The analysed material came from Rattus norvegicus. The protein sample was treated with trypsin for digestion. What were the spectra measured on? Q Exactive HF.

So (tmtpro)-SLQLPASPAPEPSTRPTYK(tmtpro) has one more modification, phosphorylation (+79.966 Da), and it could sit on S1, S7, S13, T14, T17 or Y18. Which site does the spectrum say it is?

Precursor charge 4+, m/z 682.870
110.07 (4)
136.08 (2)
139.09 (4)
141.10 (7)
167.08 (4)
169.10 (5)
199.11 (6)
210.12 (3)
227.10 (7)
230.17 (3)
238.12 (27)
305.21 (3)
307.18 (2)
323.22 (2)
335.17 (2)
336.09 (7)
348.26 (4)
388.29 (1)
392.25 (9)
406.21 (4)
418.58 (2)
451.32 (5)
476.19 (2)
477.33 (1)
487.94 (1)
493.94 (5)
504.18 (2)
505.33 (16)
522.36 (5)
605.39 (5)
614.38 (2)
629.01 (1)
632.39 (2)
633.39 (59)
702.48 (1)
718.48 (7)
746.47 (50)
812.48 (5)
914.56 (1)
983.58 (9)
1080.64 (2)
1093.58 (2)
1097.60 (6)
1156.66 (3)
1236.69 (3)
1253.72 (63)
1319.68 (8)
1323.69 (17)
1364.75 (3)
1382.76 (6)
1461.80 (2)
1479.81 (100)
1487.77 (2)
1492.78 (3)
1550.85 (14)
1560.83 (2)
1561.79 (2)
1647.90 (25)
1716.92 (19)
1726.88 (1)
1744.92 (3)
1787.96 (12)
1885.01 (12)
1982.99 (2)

The fragment evidence, b(2) at 505.33, b(3) at 633.39 and b(4) at 746.47, agrees with S7 but not with S1. The ions y(8) at 1253.72, y(10) at 1479.81 and y(12) at 1647.90 fit S7 and not S13. y(8) at 1253.72, y(10) at 1479.81 and y(12) at 1647.90 can be matched with the modification on S7, but not with it on T14. Position of the modification: S7. Written out: (tmtpro)-SLQLPAS(ph)PAPEPSTRPTYK(tmtpro).

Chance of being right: 0.99
Ion assignments:
136.08	imm. Y
141.10	internal-PA-CO
169.10	internal-PA
199.11	internal-PT
227.10	internal-PE
305.21	cleaved tag
336.09	internal-PAS(ph)
392.25	b(1)
418.58	y(8)+++
451.32	y(1)
477.33	a(2)
493.94	y(10)+++
504.18	internal-PAS(ph)PA
505.33	b(2)
605.39	a(3)
614.38	y(2)
633.39	b(3)
718.48	a(4)
746.47	b(4)
812.48	y(4)
914.56	b(6)
983.58	b(7)-H3PO4
1080.64	b(8)-H3PO4
1156.66	y(7)
1236.69	y(8)-NH3
1253.72	y(8)
1364.75	y(9)-H2O
1382.76	y(9)
1461.80	y(10)-H2O
1479.81	y(10)
1550.85	y(11)
1647.90	y(12)
1716.92	y(13)-H3PO4
1787.96	y(14)-H3PO4
1885.01	y(15)-H3PO4
1982.99	y(15)